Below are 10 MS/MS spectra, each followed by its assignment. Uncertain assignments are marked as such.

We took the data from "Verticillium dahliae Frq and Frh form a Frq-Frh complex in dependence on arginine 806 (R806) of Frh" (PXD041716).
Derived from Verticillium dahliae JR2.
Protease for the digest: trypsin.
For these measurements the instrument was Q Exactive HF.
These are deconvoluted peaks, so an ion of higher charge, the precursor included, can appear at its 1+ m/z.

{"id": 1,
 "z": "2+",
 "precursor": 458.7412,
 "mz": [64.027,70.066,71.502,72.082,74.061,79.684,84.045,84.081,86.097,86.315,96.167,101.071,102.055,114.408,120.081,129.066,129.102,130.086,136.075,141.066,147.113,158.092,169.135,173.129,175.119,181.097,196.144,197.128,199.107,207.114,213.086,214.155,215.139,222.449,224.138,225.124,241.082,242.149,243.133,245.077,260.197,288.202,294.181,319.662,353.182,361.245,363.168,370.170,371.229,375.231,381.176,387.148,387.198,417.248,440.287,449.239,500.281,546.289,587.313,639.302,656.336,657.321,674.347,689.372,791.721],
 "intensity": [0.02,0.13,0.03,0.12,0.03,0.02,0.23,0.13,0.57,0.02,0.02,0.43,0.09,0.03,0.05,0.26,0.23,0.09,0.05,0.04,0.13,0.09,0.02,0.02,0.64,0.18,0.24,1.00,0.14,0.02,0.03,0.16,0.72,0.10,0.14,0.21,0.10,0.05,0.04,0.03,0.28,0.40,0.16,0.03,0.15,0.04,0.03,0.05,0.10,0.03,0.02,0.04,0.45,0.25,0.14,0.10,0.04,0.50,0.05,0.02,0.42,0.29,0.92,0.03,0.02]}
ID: EIQEELR, probability 90%
Neutral mass: 915.468 Da
Order not fixed by the main ion series: E1-I2
Labelled peaks: 175.119 (y1); 288.202 (y2); 417.248 (y3); 546.289 (y4); 674.347 (y5); 243.133 (b2); 158.092 (y1-NH3); 656.336 (y5-H2O); 657.321 (y5-NH3); 225.124 (b2-H2O); 353.182 (b3-H2O); 102.055 (a1); 215.139 (a2); 214.155 (int(IQ-CO)); 242.149 (int(IQ)); 84.045 (E-H2O immonium); 86.097 (L/I immonium); 101.071 (Q immonium)

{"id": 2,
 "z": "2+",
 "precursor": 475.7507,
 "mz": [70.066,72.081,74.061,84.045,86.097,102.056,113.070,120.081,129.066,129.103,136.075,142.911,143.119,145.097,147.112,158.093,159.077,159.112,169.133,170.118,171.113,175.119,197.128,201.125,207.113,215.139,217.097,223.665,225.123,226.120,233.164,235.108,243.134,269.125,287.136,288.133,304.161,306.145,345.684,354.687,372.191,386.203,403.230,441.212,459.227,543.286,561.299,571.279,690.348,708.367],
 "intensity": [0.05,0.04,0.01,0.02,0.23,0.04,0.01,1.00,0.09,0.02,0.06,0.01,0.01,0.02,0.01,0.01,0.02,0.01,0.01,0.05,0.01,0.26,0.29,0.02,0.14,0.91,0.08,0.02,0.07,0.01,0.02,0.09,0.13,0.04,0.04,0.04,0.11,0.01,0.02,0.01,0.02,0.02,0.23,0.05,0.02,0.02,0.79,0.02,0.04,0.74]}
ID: EIFSAVER, probability 80% or none of these, probability 20%
Neutral mass: 949.487 Da
Labelled peaks: 175.119 (y1); 304.161 (y2); 403.230 (y3); 561.299 (y5); 708.367 (y6); 354.687 (y6^2); 243.134 (b2); 158.093 (y1-NH3); 287.136 (y2-NH3); 386.203 (y3-NH3); 543.286 (y5-H2O); 345.684 (y6-H2O^2); 225.123 (b2-H2O); 372.191 (b3-H2O); 459.227 (b4-H2O); 102.056 (a1); 215.139 (a2); 143.119 (int(AV-CO)); 159.077 (int(SA)); 171.113 (int(AV)); 207.113 (int(FS-CO)); 217.097 (int(FS-H2O)); 235.108 (int(FS)); 288.133 (int(FSA-H2O)); 306.145 (int(FSA)); 72.081 (V immonium); 84.045 (E-H2O immonium); 86.097 (L/I immonium); 120.081 (F immonium)

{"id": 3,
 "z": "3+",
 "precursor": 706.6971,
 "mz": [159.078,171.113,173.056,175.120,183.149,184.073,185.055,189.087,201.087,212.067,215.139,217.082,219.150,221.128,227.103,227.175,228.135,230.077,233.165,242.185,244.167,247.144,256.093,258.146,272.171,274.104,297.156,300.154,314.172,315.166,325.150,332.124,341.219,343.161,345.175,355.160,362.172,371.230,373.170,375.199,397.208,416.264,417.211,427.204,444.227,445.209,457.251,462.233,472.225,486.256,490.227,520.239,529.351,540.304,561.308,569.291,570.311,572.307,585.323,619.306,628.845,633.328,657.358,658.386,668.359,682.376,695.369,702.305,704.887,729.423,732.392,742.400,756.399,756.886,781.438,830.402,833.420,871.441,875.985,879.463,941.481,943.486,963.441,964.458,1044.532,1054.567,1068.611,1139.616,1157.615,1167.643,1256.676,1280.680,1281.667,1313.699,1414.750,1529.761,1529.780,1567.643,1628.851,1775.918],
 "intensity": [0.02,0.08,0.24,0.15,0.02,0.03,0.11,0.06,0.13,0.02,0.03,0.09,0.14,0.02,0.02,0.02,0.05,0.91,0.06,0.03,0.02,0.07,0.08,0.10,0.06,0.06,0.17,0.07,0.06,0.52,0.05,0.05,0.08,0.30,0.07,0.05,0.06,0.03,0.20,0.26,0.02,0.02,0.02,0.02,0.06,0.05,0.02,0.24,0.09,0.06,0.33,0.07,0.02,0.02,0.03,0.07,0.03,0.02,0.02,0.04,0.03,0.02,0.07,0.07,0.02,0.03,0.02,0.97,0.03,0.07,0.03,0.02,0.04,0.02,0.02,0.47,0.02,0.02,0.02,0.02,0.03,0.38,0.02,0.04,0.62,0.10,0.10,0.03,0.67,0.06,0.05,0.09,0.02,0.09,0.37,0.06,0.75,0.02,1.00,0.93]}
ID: unknown
Neutral mass: 2117.069 Da

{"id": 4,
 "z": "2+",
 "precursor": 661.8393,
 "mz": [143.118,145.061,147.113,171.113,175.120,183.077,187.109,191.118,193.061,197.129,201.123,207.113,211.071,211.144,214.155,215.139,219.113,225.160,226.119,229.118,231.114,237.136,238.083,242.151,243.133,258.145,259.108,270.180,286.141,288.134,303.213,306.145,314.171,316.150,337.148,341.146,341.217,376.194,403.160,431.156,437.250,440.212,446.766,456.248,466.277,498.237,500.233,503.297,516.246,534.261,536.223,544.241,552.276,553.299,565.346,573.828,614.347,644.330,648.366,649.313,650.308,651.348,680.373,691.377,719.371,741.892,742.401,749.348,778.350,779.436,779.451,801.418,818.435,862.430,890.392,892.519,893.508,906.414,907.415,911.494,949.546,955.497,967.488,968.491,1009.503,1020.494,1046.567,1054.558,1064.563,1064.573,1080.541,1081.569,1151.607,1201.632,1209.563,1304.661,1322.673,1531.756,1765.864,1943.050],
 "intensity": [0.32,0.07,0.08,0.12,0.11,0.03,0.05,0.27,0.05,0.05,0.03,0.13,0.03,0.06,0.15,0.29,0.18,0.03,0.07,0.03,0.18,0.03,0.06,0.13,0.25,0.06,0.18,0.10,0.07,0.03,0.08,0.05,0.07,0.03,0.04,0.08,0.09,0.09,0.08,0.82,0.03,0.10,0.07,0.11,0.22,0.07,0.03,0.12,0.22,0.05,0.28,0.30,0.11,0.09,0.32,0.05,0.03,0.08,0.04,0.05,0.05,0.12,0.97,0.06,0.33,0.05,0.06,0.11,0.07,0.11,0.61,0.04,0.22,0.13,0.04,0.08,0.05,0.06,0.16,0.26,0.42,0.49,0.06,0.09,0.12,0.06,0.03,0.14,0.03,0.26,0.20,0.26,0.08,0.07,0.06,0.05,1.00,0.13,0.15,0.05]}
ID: IEAFLEEWSAK, probability 65% or none of these, probability 35%
Neutral mass: 1321.664 Da
Labelled peaks: 147.113 (y1); 749.348 (y6); 862.430 (y7); 1009.503 (y8); 1080.541 (y9); 1209.563 (y10); 243.133 (b2); 314.171 (b3); 201.123 (y2-NH3); 215.139 (a2)

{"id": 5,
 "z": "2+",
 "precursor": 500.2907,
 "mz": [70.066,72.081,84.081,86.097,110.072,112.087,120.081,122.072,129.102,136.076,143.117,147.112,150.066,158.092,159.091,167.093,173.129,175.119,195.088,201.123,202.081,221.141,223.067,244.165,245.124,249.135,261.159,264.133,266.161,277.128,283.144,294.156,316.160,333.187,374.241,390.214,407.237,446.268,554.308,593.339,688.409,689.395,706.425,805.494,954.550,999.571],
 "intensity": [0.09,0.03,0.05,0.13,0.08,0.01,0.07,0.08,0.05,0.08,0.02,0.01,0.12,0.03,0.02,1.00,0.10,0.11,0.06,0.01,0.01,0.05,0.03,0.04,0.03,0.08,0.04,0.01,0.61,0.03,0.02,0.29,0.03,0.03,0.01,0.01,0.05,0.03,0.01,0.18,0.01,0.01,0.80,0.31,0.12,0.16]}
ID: unassigned
Neutral mass: 998.567 Da

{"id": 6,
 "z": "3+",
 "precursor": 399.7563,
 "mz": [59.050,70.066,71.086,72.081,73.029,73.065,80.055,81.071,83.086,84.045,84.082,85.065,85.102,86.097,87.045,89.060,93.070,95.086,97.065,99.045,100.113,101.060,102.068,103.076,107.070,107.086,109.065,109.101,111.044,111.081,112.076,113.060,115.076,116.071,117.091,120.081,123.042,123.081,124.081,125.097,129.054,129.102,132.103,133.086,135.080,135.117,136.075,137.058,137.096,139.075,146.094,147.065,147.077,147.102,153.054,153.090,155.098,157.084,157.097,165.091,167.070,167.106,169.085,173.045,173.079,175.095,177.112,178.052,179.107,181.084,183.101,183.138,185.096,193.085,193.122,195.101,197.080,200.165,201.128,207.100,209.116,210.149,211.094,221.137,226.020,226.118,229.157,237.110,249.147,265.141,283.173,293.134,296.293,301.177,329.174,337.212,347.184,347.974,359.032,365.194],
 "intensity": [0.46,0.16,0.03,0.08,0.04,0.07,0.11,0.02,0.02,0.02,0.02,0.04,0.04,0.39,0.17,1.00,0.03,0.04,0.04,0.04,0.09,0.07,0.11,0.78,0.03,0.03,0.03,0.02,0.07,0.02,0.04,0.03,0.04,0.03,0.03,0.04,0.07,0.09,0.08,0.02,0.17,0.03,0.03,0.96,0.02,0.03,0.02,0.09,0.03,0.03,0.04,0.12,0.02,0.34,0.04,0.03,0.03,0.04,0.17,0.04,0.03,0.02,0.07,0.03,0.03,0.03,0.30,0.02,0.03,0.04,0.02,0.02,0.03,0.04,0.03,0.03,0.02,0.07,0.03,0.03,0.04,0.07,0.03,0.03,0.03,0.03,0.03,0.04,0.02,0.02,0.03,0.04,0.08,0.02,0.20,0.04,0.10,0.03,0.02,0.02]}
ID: unidentified
Neutral mass: 1196.247 Da

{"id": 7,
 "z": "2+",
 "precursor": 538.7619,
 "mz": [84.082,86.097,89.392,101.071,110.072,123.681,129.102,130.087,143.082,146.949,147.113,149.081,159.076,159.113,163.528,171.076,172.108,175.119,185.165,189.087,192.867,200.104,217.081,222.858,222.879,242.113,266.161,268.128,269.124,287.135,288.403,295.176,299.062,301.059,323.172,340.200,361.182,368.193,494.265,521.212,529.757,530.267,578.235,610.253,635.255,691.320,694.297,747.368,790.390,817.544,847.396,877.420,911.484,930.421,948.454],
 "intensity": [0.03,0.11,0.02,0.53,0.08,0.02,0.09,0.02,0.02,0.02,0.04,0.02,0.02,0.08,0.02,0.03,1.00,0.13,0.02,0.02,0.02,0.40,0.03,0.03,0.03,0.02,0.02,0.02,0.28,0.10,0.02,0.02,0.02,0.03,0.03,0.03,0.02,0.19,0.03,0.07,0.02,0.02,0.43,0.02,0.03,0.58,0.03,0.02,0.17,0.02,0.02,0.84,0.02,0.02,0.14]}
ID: unidentified
Neutral mass: 1075.509 Da

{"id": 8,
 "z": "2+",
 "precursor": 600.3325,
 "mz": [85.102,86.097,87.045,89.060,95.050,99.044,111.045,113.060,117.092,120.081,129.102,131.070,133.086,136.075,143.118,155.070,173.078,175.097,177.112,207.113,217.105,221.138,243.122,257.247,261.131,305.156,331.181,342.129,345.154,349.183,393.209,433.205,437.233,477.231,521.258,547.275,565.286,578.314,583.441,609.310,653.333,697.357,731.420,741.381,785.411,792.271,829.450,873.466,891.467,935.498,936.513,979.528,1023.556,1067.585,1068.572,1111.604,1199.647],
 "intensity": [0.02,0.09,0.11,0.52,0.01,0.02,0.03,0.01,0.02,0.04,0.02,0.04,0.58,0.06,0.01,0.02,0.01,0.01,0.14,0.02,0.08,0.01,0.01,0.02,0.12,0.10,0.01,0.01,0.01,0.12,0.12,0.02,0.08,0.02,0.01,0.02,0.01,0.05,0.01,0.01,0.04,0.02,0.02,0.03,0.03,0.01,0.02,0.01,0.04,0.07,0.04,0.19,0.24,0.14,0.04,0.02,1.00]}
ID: unknown
Neutral mass: 1198.650 Da

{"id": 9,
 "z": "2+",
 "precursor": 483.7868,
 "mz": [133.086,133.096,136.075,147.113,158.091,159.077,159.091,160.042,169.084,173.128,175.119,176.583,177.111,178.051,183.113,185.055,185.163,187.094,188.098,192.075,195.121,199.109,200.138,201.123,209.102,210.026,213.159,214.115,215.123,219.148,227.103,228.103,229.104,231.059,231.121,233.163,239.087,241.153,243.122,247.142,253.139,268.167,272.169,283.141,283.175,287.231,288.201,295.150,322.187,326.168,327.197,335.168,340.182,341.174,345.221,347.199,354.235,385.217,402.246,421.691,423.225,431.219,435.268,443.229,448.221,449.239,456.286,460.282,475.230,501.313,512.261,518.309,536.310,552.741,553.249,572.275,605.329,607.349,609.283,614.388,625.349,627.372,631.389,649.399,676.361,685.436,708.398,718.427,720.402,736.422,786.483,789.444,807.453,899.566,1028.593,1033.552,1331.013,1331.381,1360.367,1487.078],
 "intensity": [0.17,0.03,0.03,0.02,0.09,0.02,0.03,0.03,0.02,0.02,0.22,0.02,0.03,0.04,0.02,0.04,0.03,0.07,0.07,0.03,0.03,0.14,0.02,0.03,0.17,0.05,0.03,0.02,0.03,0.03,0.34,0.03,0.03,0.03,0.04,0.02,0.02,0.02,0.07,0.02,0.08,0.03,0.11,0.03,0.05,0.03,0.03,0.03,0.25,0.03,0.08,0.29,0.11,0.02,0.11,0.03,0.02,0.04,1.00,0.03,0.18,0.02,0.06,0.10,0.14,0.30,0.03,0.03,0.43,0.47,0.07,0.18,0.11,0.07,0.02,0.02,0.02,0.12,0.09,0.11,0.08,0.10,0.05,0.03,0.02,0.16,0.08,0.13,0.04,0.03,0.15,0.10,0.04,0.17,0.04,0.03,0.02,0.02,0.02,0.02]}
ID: not identified
Neutral mass: 965.559 Da

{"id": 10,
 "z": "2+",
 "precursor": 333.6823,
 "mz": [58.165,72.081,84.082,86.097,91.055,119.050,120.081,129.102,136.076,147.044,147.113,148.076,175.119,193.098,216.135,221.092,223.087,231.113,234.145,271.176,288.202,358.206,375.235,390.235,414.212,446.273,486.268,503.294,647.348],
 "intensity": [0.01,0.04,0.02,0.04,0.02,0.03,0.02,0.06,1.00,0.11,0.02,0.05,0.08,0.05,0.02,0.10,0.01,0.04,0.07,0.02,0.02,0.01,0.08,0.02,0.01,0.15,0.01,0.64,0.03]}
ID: not identified
Neutral mass: 665.350 Da